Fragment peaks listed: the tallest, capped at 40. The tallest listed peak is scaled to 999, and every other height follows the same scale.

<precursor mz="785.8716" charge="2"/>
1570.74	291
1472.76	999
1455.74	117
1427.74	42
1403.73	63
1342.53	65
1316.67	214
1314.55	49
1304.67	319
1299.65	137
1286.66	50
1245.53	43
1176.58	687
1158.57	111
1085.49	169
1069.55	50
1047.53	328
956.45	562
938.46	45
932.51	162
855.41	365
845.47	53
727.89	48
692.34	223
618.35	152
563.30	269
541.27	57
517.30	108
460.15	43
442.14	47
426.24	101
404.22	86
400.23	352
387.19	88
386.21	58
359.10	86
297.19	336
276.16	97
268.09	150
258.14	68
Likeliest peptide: S(ph)VKEDSNLTLQEK
P(correct): 0.99
PTMs: phosphorylation on S1 | Molecular formula: C62H108N17O28P | Calculated monoisotopic mass: 1569.7287 Da | Mass error: -0.1 ppm | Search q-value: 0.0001 | Protein: Ras GTPase-activating-like protein IQGAP1 (IQGAP1, P46940) | Position in protein: 1443-1455 | Species: Homo sapiens | Precursor neutral mass: 1569.729 Da
Explained peaks:
276.16 → y2
404.22 → y3
517.30 → y4
618.35 → y5
845.47 → y7
932.51 → y8
1047.53 → y9
1176.58 → y10
1304.67 → y11
1403.73 → y12
258.14 → y2-H2O
386.21 → y3-H2O
387.19 → y3-NH3
1158.57 → y10-H2O
1286.66 → y11-H2O
297.19 → b3-H3PO4
426.24 → b4-H3PO4
541.27 → b5-H3PO4
1069.55 → b10-H3PO4
1570.74 → precursor

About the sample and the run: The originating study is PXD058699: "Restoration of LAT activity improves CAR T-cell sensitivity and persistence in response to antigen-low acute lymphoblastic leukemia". Organism(s): Homo sapiens. The peptides result from digestion with trypsin. The instrument used was Q Exactive HF-X. These are deconvoluted peaks, so an ion of higher charge, the precursor included, can appear at its 1+ m/z.